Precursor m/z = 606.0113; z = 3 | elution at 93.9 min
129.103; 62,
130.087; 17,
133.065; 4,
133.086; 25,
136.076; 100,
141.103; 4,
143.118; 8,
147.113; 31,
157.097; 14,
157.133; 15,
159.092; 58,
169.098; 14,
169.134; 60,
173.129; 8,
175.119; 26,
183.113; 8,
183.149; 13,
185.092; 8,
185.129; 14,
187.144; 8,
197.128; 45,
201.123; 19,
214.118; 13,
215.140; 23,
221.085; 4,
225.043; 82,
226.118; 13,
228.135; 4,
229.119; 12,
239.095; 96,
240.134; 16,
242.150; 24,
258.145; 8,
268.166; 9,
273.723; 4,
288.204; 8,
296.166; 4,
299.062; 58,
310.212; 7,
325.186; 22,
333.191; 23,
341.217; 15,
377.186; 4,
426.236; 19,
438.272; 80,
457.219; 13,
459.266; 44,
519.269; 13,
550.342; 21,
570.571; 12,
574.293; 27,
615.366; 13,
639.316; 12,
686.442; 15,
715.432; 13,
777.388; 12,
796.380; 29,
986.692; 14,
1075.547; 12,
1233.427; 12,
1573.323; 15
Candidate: LAGVTLVAPVVNYWWK [90%]
Modifications: none; Molecular formula: C90H134N20O20; Calculated monoisotopic mass: 1815.0083 Da; Bond coverage: 7 of 15; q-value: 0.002; Residues the ladder does not order: L1-A2, T5-V11, N12-Y13
Fragment matches: 147.11 = y1+, 333.19 = y2+, 519.27 = y3+, 796.38 = y5+, 185.13 = b2+, 242.15 = b3+, 341.22 = b4+, 129.10 = y1-H2O+, 130.09 = y1-NH3+, 157.13 = a2+, 228.14 = internal AGV, 240.13 = internal GVT-H2O, 258.15 = internal GVT, 268.17 = internal VAP, 136.08 = imm(Y), 159.09 = imm(W)

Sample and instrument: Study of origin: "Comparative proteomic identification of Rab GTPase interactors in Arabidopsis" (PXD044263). Sample species: Arabidopsis thaliana. Sample details: strain: Col-0; material: roots; treatment: naphthyl acetic acid; dose: 5 µM; time: 3 days after treatment (17 days growth); medium: 0.3x Murashige and Skoog, 1% sucrose, liquid; extract: anti-GFP co-immunoprecipitation of crosslinked microsomes. Protease: trypsin. Recorded on Q Exactive.